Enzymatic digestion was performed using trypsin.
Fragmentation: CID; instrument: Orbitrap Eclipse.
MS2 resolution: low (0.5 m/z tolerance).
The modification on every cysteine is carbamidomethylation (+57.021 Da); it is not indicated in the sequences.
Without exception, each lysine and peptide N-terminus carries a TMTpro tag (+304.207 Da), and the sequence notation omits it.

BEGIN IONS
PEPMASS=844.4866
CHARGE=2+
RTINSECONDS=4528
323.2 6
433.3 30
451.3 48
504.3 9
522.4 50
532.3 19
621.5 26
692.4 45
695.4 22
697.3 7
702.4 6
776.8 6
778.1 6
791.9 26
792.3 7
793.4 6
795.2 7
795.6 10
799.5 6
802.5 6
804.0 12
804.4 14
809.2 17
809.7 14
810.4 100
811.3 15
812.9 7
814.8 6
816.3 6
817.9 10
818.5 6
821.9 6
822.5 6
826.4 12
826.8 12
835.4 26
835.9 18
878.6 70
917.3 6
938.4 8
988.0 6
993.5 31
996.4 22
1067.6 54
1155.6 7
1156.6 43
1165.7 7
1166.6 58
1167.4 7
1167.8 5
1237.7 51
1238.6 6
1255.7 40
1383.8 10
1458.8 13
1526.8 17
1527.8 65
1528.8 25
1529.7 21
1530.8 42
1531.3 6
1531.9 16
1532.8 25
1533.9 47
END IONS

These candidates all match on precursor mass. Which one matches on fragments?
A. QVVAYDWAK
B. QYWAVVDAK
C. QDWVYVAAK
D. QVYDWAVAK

The answer is D. b and y ion matches: 9 for A, 7 for B, 8 for C and 16 for D.

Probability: 0.99
Peak labels: {"810.4": "b4", "878.6": "y5", "1166.6": "b7", "1067.6": "b6", "1237.7": "b8", "522.4": "y2", "451.3": "y1", "692.4": "y4", "1156.6": "y7", "1255.7": "y8", "993.5": "y6", "433.3": "b1", "835.4": "parent-H2O++", "621.5": "y3", "996.4": "b5", "695.4": "b3", "532.3": "b2", "811.3": "b4 isotope", "504.3": "a2 or y2-H2O", "1167.4": "b7 isotope", "792.3": "b4-H2O", "1238.6": "b8 isotope"}